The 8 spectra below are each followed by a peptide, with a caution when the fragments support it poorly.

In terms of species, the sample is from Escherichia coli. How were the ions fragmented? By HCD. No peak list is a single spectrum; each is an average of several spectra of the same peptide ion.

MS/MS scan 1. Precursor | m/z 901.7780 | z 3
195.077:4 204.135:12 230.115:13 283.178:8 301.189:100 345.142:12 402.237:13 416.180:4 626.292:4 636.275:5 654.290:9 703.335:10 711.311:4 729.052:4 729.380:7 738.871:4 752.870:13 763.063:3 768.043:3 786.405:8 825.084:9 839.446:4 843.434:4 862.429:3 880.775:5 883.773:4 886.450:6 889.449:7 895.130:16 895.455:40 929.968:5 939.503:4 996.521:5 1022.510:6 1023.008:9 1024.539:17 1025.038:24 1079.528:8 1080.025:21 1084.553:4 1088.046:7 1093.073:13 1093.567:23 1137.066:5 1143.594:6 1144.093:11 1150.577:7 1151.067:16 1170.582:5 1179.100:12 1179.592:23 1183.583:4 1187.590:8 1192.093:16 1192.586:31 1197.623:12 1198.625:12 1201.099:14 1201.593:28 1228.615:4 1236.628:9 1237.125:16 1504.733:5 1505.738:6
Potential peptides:
- TQDATHGNSLSHRVPGSIGQNQ(ox)TPGK	very high, 99%
PTMs: oxidation on Q22 | Backbone bonds with an ion: 13 of 25
Fragment matches: 301.189 y3+; 752.870 b14++; 402.237 y4+; 230.115 b2+; 204.135 y2+; 345.142 b3+; 703.335 b13++; 1023.008 b20++ isotope; 654.290 b6+; 283.178 y3-H2O+; 1079.528 b21++; 1022.510 b20++; 1505.738 b14+ isotope; 636.275 b6-H2O+; 929.968 b18++; 1504.733 b14+; 416.180 b4+; 626.292 a6+; 1228.615 y24-H2O++; 1084.553 y11-H2O+; 711.311 b7+

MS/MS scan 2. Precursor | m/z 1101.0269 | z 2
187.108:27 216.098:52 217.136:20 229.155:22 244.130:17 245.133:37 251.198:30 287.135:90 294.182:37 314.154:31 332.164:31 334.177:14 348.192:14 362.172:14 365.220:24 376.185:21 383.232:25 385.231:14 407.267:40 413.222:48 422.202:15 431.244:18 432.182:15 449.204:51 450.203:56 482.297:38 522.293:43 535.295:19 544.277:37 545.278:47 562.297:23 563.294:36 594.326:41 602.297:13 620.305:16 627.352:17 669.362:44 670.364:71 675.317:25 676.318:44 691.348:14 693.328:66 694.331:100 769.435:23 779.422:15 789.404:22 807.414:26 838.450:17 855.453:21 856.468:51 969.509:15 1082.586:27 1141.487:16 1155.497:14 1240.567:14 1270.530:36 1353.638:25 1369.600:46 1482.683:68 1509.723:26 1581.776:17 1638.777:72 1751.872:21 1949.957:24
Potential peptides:
- SQAYLGVLVDDLC(gsh)TLGTK	very high, 99%
PTMs: glutathionylation on C13 | Backbone bonds with an ion: 9 of 17
Fragment matches: 287.135 b3+; 1638.777 y13+; 1482.683 y11+; 450.203 b4+; 216.098 b2+; 545.278 b5-H2O+; 1369.600 y10+; 1270.530 y9+; 1751.872 y14+; 620.305 b6+; 422.202 a4+; 334.177 int(YLG); 348.192 int(AYL); 1155.497 y8+; 602.297 b6-H2O+

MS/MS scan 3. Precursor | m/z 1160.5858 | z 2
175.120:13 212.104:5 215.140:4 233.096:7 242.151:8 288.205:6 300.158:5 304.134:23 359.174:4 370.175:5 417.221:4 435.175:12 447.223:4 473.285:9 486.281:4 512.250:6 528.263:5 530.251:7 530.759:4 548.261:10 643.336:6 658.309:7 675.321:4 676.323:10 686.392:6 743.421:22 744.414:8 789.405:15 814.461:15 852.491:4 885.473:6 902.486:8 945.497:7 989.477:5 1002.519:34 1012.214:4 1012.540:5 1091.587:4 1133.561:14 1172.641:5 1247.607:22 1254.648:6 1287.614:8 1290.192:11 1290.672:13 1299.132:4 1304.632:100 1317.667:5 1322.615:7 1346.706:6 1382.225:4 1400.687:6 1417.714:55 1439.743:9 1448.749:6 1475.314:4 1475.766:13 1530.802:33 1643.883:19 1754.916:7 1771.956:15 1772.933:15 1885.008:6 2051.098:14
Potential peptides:
- TMAMIQ(deam)LLLGNMGMAGGGVNALR	very high, 99%
PTMs: deamidation on Q6 | Backbone bonds with an ion: 18 of 22
Fragment matches: 1304.632 y14+; 1417.714 y15+; 1002.519 y11+; 1530.802 y16+; 304.134 b3+; 743.421 y8+; 1247.607 y13+; 1643.883 y17+; 1772.933 y18+; 814.461 y9+; 1133.561 y12+; 175.120 y1+; 435.175 b4+; 548.261 b5+; 473.285 y4+; 744.414 y8+ isotope; 1287.614 y14-NH3+; 233.096 b2+; 945.497 y10+; 530.251 b5-H2O+; 686.392 y7+; 1400.687 y15-NH3+; 288.205 y2+

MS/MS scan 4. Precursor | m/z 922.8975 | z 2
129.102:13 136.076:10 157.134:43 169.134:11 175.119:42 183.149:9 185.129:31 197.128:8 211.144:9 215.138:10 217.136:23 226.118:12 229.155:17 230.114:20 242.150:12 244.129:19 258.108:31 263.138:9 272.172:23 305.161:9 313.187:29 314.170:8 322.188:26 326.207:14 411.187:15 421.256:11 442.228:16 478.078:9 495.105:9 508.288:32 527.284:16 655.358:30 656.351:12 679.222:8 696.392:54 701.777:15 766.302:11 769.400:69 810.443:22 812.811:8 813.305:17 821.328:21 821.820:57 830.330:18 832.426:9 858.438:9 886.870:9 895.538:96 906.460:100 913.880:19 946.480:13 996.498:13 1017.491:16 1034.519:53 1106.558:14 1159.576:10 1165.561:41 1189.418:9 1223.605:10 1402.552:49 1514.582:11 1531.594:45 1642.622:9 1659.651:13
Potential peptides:
- ALQEC(cys)M(ox)QHNFSVFR	very high, 99%
PTMs: cysteinylation on C5 and oxidation on M6 | Backbone bonds with an ion: 11 of 13
Fragment matches: 906.460 y7+; 769.400 y6+; 1034.519 y8+; 157.134 a2+; 175.119 y1+; 508.288 y4+; 185.129 b2+; 258.108 int(QE); 655.358 y5+; 313.187 b3+; 322.188 y2+; 230.114 int(QE-CO); 1017.491 y8-NH3+; 442.228 b4+; 242.150 int(LQ); 656.351 y5+ isotope; 421.256 y3+; 305.161 y2-NH3+

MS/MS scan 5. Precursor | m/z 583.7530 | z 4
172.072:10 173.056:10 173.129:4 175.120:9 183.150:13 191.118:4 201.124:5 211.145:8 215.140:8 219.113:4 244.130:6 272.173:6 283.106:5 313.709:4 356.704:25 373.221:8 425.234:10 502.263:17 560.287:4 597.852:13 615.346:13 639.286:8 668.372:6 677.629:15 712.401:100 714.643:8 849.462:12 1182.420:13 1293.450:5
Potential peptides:
- DGQDC(cys)ERWNM(ox)LHPLETPR	moderate, 70%
- DGQDC(cys)ERW(ox)NMLHPLETPR	very low, 20%
Fragment matches, taking the likeliest candidate: 712.401 y6+; 356.704 y6++; 502.263 y4+; 615.346 y5+; 183.150 int(PL-CO); 849.462 y7+; 173.056 b2+; 425.234 y7++; 175.120 y1+; 373.221 y3+; 211.145 int(PL); 272.173 y2+; 283.106 b3-H2O+

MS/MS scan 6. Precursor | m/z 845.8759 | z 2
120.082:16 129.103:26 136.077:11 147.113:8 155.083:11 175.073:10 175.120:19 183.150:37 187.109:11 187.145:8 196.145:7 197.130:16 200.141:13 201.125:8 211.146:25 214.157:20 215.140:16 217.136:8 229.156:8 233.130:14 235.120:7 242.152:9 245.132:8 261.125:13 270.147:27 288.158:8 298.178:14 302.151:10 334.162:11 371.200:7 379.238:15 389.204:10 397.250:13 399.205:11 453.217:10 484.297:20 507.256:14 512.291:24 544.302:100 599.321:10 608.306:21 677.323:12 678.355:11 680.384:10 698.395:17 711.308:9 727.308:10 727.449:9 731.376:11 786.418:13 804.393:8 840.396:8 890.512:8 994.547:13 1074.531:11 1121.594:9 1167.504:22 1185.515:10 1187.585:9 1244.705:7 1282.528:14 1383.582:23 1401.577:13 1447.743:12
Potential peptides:
- SSITDCM(ox)IICTGTSSR	high, 90%
PTMs: oxidation on M7 | Backbone bonds with an ion: 7 of 15
Fragment matches: 270.147 b3-H2O+; 608.306 y6+; 175.120 y1+; 507.256 y5+; 175.073 b2+; 389.204 b4+; 711.308 y7+; 288.158 b3+; 371.200 b4-H2O+

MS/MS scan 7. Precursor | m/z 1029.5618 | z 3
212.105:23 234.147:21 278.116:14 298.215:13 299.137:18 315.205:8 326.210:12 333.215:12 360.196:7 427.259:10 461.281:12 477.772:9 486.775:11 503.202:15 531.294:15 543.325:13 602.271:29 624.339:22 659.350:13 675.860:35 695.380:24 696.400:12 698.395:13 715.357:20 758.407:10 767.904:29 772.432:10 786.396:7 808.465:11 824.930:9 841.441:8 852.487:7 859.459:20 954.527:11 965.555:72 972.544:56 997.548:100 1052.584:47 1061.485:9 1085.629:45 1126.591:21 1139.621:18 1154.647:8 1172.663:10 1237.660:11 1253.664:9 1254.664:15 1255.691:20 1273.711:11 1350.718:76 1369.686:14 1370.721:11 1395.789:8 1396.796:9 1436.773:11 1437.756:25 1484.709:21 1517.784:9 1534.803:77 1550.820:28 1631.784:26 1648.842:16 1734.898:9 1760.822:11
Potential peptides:
- (palm)-MIGVHPRALLEFDDQEPQLQNEIR	high, 90%
PTMs: palmitoylation on the N-terminus | Backbone bonds with an ion: 10 of 23
Fragment matches: 997.548 y8+; 1350.718 y23-NH3++; 972.544 b15-NH3++; 1631.784 y13+; 1484.709 y12+; 1126.591 y9+; 1254.664 y10+; 531.294 y4+; 1369.686 y11+; 659.350 y5+; 298.215 int(ALL); 1760.822 y14+; 427.259 int(ALLE); 772.432 y6+

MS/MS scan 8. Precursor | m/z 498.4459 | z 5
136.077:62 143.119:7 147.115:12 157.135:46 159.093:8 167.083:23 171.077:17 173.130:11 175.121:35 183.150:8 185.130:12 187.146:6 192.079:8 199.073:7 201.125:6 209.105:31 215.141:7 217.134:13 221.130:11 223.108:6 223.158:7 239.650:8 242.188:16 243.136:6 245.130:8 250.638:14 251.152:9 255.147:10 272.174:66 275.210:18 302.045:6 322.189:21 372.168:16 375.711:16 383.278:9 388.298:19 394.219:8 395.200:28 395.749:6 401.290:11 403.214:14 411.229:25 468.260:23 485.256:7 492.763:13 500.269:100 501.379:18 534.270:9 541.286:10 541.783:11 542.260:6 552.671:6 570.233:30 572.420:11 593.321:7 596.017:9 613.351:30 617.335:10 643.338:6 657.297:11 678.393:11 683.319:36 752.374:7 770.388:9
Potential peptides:
- LMGM(ox)TPTGNGRRESYAHLPMPR	moderate, 65%
- LM(ox)GMTPTGNGRRESYAHLPMPR	very low, 25%
Fragment matches, taking the likeliest candidate: 500.269 y4+; 272.174 y2+; 136.077 imm. Y; 175.121 y1+; 613.351 y5+; 411.229 y7++; 322.189 int(AHL); 372.168 int(YAH); 375.711 y6++; 403.214 y3+; 250.638 y4++; 217.134 a2+; 492.763 y8++; 255.147 y2-NH3+; 245.130 b2+; 485.256 int(YAHL)